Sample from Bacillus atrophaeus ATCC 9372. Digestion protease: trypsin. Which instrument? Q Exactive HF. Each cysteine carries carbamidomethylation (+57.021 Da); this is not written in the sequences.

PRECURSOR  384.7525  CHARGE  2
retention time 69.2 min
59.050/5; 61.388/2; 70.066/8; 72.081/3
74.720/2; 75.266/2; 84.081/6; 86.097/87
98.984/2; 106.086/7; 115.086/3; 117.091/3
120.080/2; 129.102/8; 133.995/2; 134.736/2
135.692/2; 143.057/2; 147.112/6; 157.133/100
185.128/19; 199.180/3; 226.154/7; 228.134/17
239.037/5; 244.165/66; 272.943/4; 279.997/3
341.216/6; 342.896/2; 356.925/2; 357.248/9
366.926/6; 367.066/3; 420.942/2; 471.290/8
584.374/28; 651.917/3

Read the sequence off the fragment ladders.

At charge 2+, a precursor m/z of 384.7525 gives a neutral mass of 767.490 Da.

Reading the y ions from the C-terminus, with water plus a proton (19.018) as the start:
y1 147.112: +128.094 = K
y2 244.165: +97.053 = P
y3 357.248: +113.083 = L/I
y4 471.290: +114.042 = N
y5 584.374: +113.084 = L/I
Gap from the last y ion to MH+: 184.12 = a gap that may be A + L/I (this step gives no order)

Partial sequence: [184.12 Da]LNLPK. Each L may be isoleucine.

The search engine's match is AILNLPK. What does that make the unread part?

184.12 Da is AI, whose residues add up to 184.121.
Peptide mass: 767.491 Da (calculated).

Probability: 99%
Peaks accounted for:
* 70.066 = imm. P
* 84.081 = imm. K-NH3
* 86.097 = imm. L/I
* 129.102 = y1-H2O
* 147.112 = y1
* 157.133 = a2
* 185.128 = b2
* 226.154 = y2-H2O
* 228.134 = internal LN
* 244.165 = y2
* 341.216 = internal ILN
* 357.248 = y3
* 471.290 = y4
* 584.374 = y5